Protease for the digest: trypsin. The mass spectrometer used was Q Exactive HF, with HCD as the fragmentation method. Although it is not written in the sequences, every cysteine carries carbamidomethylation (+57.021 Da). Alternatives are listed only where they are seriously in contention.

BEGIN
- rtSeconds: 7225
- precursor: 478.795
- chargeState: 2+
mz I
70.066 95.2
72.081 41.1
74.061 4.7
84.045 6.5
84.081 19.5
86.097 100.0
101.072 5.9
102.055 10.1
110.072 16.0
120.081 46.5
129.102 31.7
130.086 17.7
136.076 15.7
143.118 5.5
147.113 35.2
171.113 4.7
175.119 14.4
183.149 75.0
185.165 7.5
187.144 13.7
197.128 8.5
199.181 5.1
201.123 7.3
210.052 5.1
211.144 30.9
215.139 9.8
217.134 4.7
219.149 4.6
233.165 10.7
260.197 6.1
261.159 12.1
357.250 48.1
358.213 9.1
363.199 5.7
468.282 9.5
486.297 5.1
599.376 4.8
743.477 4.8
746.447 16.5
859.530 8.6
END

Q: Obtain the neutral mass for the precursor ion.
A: It is 955.575 Da, since (m/z − 1.00728) × 2 gives that value.

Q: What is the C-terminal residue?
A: Lysine, i.e. K.

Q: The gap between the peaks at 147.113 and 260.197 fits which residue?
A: The step is 113.084; leucine or isoleucine (L/I) has residue mass 113.084 and matches it.

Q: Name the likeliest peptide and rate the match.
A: PLFIEPLK (0.99)

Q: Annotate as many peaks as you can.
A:
70.066  imm P
84.045  imm E-H2O
84.081  imm K-NH3
86.097  imm L/I
102.055  imm E
120.081  imm F
129.102  y1-H2O
130.086  y1-NH3
147.113  y1
183.149  a2
211.144  b2
233.165  LF-CO internal
260.197  y2
261.159  LF internal
357.250  y3
358.213  b3
468.282  y4-H2O
486.297  y4
599.376  y5
746.447  y6
859.530  y7

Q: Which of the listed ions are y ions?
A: y1, y2, y3, y4, y5, y6 and y7.

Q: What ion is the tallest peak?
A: It is imm L/I at m/z 86.097: the immonium ion of leucine or isoleucine.

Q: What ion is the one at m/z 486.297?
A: Assignment for m/z 486.297: y4, i.e. the last 4 residues (EPLK), charge 1+.

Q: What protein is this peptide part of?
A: Muscle M-line assembly protein unc-89 (unc-89, O01761, Caenorhabditis elegans), residues 3686 to 3693.